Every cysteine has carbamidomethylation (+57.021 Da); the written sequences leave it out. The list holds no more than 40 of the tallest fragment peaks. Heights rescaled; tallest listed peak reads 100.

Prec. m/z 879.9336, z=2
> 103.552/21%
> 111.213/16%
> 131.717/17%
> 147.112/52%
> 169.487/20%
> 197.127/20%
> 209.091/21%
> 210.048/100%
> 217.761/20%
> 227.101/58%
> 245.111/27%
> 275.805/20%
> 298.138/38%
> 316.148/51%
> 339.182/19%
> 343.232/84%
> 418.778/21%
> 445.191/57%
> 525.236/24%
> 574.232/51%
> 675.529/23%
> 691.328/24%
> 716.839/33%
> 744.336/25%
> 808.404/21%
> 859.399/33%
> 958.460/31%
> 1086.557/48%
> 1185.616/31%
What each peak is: y1+ (147.11); internal-PV (197.13); b2-H2O+ (227.10); b2+ (245.11); b3-H2O+ (298.14); b3+ (316.15); y3+ (343.23); b4+ (445.19); b5+ (574.23); y14++ (808.40); y7+ (859.40); y8+ (958.46); y9+ (1086.56); y10+ (1185.62)
Top candidate: (+42.01)-TTAEEVKVEEEEPVK (99%)
Modified residues: acetylation on the N-terminus
Elemental formula: C75H123N17O31
Calculated monoisotopic mass: 1757.8571 Da
Error: -2.5 ppm
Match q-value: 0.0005
Protein: Y-box-binding protein 1-like (LOC116302651, A0A6P8IMT1)
Position in protein: 2-16
Order taken from the database: P13-V14

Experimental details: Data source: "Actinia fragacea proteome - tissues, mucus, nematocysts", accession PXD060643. Sample origin: Actinia fragacea. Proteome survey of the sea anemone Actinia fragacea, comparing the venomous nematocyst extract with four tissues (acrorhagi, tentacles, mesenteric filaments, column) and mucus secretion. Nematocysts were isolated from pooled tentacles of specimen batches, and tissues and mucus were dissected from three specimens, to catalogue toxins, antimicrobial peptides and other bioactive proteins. The sample: extract: SDT buffer protein extract, trypsin digest. Proteins were digested with trypsin. Measured on Q Exactive HF.